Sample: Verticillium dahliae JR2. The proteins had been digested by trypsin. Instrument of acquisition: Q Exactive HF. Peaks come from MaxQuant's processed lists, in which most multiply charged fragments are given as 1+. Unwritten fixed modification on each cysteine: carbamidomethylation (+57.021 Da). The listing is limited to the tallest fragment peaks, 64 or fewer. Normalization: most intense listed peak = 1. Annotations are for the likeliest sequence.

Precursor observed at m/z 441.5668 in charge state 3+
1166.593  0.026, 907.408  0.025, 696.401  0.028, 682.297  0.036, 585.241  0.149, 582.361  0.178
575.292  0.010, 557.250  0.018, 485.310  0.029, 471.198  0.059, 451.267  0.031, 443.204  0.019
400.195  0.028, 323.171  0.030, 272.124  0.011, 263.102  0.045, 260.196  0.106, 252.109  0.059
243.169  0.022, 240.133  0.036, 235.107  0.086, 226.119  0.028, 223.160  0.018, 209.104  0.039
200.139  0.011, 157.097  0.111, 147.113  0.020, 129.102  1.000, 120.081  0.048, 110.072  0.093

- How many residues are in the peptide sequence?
  A total of 12 residues.

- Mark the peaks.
  260.196 is y2, 485.310 is y4, 582.361 is y5, 696.401 is y6, 1166.593 is y10, 157.097 is b2, 272.124 is b3, 243.169 is y2-NH3, 575.292 is y10-NH3²⁺, 129.102 is a2, 209.104 is internal AH, 226.119 is internal PQ, 235.107 is internal DF-CO, 252.109 is internal HN, 263.102 is internal DF, 323.171 is internal PPQ, 451.267 is internal PPQK, 471.198 is internal DFAH, 110.072 is imm H, 120.081 is imm F

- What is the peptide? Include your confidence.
  GVDFAHNPPQKL
Reliability: 0.99